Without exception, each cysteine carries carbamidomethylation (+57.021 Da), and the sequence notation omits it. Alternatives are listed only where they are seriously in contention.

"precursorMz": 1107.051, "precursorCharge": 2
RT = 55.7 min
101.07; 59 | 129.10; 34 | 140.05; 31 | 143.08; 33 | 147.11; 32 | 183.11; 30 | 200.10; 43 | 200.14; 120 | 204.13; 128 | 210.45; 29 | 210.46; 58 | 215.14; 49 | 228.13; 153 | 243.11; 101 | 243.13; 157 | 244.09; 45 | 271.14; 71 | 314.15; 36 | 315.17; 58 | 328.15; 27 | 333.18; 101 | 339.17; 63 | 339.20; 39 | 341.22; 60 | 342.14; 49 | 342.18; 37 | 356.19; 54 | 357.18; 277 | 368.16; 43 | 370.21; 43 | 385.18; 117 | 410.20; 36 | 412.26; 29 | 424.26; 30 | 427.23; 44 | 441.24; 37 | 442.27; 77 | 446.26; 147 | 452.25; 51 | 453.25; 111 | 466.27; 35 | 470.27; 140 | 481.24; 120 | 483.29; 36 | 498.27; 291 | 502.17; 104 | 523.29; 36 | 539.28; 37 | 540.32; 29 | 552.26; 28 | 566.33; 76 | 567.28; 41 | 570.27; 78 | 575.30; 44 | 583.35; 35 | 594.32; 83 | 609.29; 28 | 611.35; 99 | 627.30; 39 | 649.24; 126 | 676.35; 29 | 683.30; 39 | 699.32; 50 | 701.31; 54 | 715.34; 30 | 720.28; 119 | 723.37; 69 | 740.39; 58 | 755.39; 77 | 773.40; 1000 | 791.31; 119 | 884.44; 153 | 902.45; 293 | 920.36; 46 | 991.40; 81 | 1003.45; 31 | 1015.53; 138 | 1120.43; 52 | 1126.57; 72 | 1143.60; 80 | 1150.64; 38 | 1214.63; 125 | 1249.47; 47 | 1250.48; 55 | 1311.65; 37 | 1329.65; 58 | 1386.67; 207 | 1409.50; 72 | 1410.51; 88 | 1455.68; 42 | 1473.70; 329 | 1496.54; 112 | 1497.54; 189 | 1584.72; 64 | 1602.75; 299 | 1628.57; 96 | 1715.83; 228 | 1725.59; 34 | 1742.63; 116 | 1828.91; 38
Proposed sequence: AAQNLLESGDAQIEPTELEGK, probability 99%
Elemental formula: C93H153N25O37; Backbone bonds with an ion: 19 of 20; Protein match: Nesprin-1-like (LOC116308019, A0A6P8J3K3); Residues: 11909-11929; Residues the ladder does not order: none
Peak assignments:
y1 +K 147.11
y2 +G 204.13
y3 +E 333.18
y4 +L 446.26
y5 +E 575.30
y6 +T 676.35
y7 +P 773.40
y8 +E 902.45
y9 +I 1015.53
y10 +Q 1143.60
y11 +A 1214.63
y12 +D 1329.65
y13 +G 1386.67
y14 +S 1473.70
y15 +E 1602.75
y16 +L 1715.83
y17 +L 1828.91
b2 +AA 143.08
b3 +Q 271.14
b4 +N 385.18
b5 +L 498.27
b6 +L 611.35
b7 +E 740.39
b13 1311.65
y1-H2O 129.10
y3-H2O 315.17
y7-H2O 755.39
y10-NH3 1126.57
y14-H2O 1455.68
y15-H2O 1584.72
b4-NH3 368.16
b5-NH3 481.24
b6-NH3 594.32
b7-NH3 723.37
a5 470.27
a6 583.35
internal AQ 200.10
internal NL-CO 200.14
internal LE-CO 215.14
internal NL 228.13
internal QN 243.11
internal LE 243.13
internal GDA 244.09
internal AQN 314.15
internal EPT 328.15
internal NLL 341.22
internal QNL 356.19
internal AQNL 427.23
internal IEPT 441.24
internal PTELE 570.27
internal PTELEG 627.30
Q immonium 101.07

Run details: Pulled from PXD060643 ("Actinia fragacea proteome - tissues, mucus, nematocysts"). Taxon: Actinia fragacea. Sample details: extract: SDT buffer protein extract, trypsin digest. Protease used: trypsin. Data were collected with HCD fragmentation on Q Exactive HF.